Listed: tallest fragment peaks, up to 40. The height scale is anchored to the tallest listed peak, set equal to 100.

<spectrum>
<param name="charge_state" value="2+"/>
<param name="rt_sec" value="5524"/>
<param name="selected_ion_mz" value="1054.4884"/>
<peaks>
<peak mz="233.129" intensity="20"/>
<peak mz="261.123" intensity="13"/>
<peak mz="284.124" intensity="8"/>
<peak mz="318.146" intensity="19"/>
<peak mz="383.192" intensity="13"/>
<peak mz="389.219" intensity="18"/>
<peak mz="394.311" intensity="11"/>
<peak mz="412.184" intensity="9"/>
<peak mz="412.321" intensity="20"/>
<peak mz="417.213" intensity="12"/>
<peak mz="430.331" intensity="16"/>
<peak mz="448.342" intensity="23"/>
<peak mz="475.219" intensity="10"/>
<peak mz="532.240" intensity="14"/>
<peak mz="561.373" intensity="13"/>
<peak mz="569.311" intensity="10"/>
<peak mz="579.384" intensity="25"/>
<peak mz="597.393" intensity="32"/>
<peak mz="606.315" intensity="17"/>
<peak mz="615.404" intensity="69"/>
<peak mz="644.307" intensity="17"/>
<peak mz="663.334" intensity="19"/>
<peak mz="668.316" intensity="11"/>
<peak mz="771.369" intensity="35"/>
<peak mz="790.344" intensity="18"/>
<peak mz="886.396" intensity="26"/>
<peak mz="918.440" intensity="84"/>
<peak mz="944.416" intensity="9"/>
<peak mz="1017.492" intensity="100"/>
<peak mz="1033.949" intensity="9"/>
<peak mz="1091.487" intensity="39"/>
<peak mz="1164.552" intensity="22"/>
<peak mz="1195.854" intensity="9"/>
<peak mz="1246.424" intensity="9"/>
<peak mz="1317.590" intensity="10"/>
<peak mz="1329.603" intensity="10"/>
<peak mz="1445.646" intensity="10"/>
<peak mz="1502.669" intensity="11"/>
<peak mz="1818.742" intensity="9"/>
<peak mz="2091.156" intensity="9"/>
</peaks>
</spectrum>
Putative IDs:
1) [Acetyl]-MKPAVDEMFPEGAGPYVDL: high, 90%
PTMs: acetylation on the N-terminus | Calculated monoisotopic mass: 2106.9642 Da | Precursor mass error: -0.9 ppm | Intensity explained: 38% | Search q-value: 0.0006 | Organism: Homo sapiens | Observed mass: 2106.962 Da
Peaks accounted for:
internal PEG	284.124
internal GPY	318.146
internal PAVD	383.192
internal PEGAG	412.184
internal GPYV	417.213
internal PYVD	475.219
b5	569.311
y5	606.315
y6	663.334
b8	944.416
y10	1017.492
b9	1091.487
y11	1164.552
b11	1317.590
b13	1445.646
b14	1502.669

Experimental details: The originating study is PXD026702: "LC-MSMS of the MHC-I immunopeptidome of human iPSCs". The sample was obtained from Homo sapiens. Conditions of this sample: strain: Fibro-iPSC; material: cells; treatment: untreated; extract: MHC class I immunoprecipitation (W6/32). Which protease was used? None; the peptides were measured undigested. Spectra from Q Exactive HF.